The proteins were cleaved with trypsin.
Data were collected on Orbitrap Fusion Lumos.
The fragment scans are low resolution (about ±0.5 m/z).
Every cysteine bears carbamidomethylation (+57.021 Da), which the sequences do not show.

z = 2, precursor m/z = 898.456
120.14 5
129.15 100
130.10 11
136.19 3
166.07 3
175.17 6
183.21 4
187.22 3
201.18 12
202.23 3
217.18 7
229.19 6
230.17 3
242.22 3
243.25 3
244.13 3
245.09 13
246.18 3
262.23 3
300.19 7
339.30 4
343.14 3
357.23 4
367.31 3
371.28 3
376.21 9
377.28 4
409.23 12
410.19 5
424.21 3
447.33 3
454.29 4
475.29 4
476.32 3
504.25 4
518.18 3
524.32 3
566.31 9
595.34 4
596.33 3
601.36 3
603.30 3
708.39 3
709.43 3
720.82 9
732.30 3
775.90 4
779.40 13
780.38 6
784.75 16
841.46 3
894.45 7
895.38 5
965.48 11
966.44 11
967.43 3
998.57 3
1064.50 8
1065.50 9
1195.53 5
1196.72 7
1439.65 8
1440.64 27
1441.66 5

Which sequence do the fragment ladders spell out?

The neutral mass calculated from the precursor m/z 898.456 and charge 2+ is 1794.897 Da.

Starting from water plus a proton (19.018), the y series reads from the C-terminus:
y1 175.17: +156.15 = R
y2 262.23: +87.06 = S
y3 409.23: +147.00 = F
y4 524.32: +115.09 = D
y5 595.34: +71.02 = A
y6 708.39: +113.05 = L/I
y7 779.40: +71.01 = A
y8 894.45: +115.05 = D
y9 965.48: +71.03 = A
y10 1064.50: +99.02 = V
y11 1195.53: +131.03 = M
y13 1439.65: +244.12 = a gap consistent with D + E, or F + P, or L/I + M, or M(+15.99) + P
From the end of the y ladder to the whole peptide (MH+): 356.25 = an unresolved gap

Take a proton (1.007) as the start and read the b series from the N-terminus:
b2 229.19: +228.18 = a gap consistent with D + L/I, or E + V, or M + P, or N + N
b3 357.23: +128.04 = K/Q
b4 454.29: +97.06 = P
b5 601.36: +147.07 = F
b6 732.30: +130.94 = M

These singly charged ions give only part of the sequence: [gap 228.18](K/Q)PFMVADALADFSR. L is written for L/I.

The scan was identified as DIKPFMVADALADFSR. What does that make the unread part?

228.18: DI, 228.111 by calculation
Total: 1794.897 Da calculated, 1794.897 Da from the precursor.

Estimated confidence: 99%
Interpreted peaks: 175.17 = y1 +R; 262.23 = y2 +S; 409.23 = y3 +F; 524.32 = y4 +D; 595.34 = y5 +A; 708.39 = y6 +L; 779.40 = y7 +A; 894.45 = y8 +D; 965.48 = y9 +A; 1064.50 = y10 +V; 1195.53 = y11 +M; 1439.65 = y13 +PF; 720.82 = y13(2+); 784.75 = y14(2+) +K; 229.19 = b2 +DI; 357.23 = b3 +K; 454.29 = b4 +P; 601.36 = b5 +F; 732.30 = b6 +M; 245.09 = y2-NH3; 339.30 = b3-H2O; 201.18 = a2; 120.14 = Imm-F; 780.38 = y7 13C